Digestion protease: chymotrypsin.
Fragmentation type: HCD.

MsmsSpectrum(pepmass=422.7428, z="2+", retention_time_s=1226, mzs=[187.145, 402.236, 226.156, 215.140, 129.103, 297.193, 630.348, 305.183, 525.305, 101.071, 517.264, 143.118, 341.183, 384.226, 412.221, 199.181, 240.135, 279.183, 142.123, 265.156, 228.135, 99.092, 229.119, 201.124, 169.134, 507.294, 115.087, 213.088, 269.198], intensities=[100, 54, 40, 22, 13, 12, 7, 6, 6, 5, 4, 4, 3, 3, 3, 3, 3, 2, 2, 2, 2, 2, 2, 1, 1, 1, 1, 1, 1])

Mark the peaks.
y3 +KAS	305.18
y4 +P	402.24
y5 +D	517.26
y6 +L	630.35
b2 +TL	215.14
y4-H2O	384.23
a2	187.15
internal LD-CO	201.12
internal DP	213.09
internal PK	226.16
internal LD	229.12
internal PKA	297.19
internal DPK	341.18
internal DPKA	412.22

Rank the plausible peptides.
TLLDPKAS
Certainty: highly likely, 90%
Lower-ranked matches: LTLDPASK (less likely, 5%)
More than one peptide fits the precursor and some of the fragments.